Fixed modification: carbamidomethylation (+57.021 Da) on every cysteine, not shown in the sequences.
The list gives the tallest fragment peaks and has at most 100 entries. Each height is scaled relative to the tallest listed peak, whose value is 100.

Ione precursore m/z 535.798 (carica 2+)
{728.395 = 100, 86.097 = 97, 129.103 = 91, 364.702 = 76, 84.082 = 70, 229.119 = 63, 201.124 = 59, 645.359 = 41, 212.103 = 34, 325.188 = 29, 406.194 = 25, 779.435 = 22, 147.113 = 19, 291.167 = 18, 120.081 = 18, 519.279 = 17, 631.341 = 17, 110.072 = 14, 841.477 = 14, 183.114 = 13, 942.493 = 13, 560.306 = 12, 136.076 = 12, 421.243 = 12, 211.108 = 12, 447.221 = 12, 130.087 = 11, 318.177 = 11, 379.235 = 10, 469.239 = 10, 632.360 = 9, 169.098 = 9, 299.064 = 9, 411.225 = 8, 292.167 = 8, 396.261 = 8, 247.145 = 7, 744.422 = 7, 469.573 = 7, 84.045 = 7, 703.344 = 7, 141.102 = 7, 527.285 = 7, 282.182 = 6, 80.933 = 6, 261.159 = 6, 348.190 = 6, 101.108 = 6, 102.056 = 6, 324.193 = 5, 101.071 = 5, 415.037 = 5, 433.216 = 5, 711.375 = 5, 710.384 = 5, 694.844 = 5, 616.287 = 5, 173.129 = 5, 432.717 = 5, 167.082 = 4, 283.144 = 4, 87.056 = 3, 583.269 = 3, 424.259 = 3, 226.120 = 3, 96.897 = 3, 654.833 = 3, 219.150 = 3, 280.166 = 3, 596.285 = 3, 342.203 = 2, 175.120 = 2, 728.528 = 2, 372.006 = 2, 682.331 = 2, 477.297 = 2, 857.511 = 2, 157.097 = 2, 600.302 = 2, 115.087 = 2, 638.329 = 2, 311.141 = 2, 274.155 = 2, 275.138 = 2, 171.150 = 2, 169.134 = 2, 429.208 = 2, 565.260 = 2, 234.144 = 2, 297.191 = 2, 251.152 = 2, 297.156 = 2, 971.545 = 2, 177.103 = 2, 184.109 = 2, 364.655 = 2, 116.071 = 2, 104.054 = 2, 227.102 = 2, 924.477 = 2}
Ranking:
1. KYFILN(deam)GSK [99%]
Elemental formula: C51H79N11O14
Protein's organism: Mus musculus
Neutral mass: 1069.581 Da
Residues the ladder does not order: none
Identified fragments: imm(K-NH3) 84.082, imm(L/I) 86.097, a1 101.108, imm(F) 120.081, y1-H2O 129.103, y1-NH3 130.087, imm(Y) 136.076, y1 147.113, y2 234.144, b2-H2O 274.155, b2-NH3 275.138, y3 291.167, b2 292.167, y4 406.194, y5 519.279, precursor-NH3++ 527.285, y6 632.360, y7 779.435, b8 924.477, y8 942.493
Probable co-eluting peptide: EVLPALEGNK, 2+, precursor 535.30. Ions: b2 229.119, y2 261.159, y3 318.177, b3 342.203, y4 447.221, y5 560.306, y6 631.341, y7 728.395, y8 841.477

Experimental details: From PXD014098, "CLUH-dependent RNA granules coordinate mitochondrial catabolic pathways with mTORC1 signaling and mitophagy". Sample: Mus musculus. The sample: material: primary hepatocytes; genotype: liver-specific Cluh knockout. The proteins had been digested by trypsin. The spectra come from Q Exactive, and fragmentation was by HCD.